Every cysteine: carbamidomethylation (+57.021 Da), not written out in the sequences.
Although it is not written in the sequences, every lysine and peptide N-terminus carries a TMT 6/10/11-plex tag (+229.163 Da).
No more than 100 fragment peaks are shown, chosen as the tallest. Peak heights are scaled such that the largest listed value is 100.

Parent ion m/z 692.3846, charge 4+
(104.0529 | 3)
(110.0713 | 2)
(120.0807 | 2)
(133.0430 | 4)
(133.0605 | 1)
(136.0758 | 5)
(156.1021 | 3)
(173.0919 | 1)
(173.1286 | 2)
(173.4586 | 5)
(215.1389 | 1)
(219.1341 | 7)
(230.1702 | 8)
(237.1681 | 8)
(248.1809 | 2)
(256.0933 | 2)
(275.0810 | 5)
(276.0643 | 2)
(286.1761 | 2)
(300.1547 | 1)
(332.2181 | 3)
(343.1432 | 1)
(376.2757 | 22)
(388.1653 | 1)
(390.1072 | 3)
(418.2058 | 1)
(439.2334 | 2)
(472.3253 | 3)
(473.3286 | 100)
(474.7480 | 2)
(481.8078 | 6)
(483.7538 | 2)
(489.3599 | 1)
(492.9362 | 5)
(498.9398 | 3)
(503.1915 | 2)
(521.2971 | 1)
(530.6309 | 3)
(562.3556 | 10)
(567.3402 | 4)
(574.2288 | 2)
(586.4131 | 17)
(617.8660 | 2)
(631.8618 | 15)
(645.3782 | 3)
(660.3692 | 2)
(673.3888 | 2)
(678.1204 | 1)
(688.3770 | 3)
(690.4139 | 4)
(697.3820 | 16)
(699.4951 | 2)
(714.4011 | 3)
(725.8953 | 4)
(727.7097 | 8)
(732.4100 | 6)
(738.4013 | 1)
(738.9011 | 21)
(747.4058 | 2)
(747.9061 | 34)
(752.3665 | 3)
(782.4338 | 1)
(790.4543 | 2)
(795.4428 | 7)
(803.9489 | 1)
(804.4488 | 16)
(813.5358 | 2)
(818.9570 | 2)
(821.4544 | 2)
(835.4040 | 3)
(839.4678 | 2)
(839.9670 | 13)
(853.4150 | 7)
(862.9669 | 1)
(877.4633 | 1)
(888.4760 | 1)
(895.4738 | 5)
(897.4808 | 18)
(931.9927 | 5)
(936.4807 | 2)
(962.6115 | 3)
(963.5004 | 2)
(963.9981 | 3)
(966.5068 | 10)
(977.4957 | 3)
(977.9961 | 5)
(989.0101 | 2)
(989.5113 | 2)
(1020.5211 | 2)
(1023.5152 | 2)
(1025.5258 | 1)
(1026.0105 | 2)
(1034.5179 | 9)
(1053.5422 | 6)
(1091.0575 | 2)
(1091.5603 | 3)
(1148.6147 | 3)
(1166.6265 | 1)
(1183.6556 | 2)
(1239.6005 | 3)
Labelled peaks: 376.2757 -> y1 +K | 473.3286 -> y2 +P | 237.1681 -> y2^2 | 586.4131 -> y3 +L | 699.4951 -> y4 +L | 813.5358 -> y5 +N | 962.6115 -> b4 | 481.8078 -> b4^2 | 567.3402 -> b6^2 +GN | 631.8618 -> b7^2 +E | 697.3820 -> b8^2 +M | 747.9061 -> b9^2 +T | 804.4488 -> b10^2 +L | 839.9670 -> b11^2 +A | 897.4808 -> b12^2 +D | 977.4957 -> b13^2 +C | 1034.5179 -> b14^2 +N | 1091.0575 -> b15^2 +L | 688.3770 -> b8-H2O^2 | 738.9011 -> b9-H2O^2 | 795.4428 -> b10-H2O^2 | 888.4760 -> b12-H2O^2 | 1026.0105 -> b14-NH3^2 | 215.1389 -> int TL | 275.0810 -> int CN | 276.0643 -> int DC | 286.1761 -> int TLA | 300.1547 -> int LAD | 388.1653 -> int CNL | 390.1072 -> int DCN | 503.1915 -> int DCNL | 104.0529 -> imm(M) | 120.0807 -> imm(F) | 133.0430 -> imm(C(cam)) | 230.1702 -> cleaved tag | 977.9961 -> b13^2 M+1 | 1091.5603 -> b15^2 M+1
Hits:
1) KFLDGNEMTLADCNLLPK | 99%
Modifications: only the fixed ones
Elemental formula: C114[13C]12H207N26[15N]3O35S2
Calculated monoisotopic mass: 2765.5064 Da
Explained intensity: 66%
Cleavages seen: 13 of 17
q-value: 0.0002
Protein's organism: Homo sapiens
Precursor neutral mass: 2765.509 Da
Residues whose order the peaks leave open: K1-D4, G5-N6

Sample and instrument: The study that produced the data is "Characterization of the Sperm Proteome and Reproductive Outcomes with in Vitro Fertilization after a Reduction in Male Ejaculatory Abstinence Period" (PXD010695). Source species: Homo sapiens. The enzyme used for digestion was trypsin. Instrument: Orbitrap Fusion; fragmentation: HCD.